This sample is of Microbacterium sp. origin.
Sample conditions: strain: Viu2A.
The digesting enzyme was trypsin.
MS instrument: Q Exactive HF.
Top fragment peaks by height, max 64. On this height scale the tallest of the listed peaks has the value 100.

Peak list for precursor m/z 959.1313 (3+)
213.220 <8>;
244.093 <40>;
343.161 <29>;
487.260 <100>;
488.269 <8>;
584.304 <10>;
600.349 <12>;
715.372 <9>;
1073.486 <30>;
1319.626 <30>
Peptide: DQVVAALQADYPDAVFVDQDDIPGTGR [probable, 90%]
Modified residues: none
Chemical formula: C125H191N33O45
Calculated monoisotopic mass: 2874.3672 Da
Error: +1.7 ppm
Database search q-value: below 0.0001
Observed mass: 2874.372 Da
Residues the ladder does not order: D1-Q2, V4-A6, L7-V15, F16-V17, D18-D20, P23-R27
Ion assignments:
487.260 → y5
244.093 → b2
1073.486 → y10
1319.626 → y12
343.161 → b3
600.349 → y6
584.304 → b6
715.372 → y7